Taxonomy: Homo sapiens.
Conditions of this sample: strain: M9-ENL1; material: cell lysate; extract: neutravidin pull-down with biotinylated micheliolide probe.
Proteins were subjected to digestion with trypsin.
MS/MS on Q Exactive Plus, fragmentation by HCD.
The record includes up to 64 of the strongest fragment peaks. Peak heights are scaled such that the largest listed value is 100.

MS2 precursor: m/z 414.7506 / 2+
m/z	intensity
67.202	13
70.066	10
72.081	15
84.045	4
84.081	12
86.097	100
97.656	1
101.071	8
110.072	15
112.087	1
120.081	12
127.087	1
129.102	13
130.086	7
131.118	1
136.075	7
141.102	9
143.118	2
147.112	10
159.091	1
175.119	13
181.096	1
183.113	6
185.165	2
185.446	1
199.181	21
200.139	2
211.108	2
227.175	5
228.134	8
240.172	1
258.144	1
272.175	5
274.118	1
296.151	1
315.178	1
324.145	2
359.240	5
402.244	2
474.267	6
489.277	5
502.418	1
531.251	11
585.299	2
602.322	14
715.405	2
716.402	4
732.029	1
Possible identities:
#1 LLQDAIR	likely
#2 LLQDALR	long shot
Ions assigned (top candidate): 84.045 = imm. Q-17 | 86.097 = imm. L/I | 101.071 = imm. Q | 112.087 = imm. R-17 | 175.119 = y1 | 199.181 = a2 | 227.175 = b2 | 359.240 = y3 | 474.267 = y4 | 585.299 = y5-17 | 602.322 = y5 | 715.405 = y6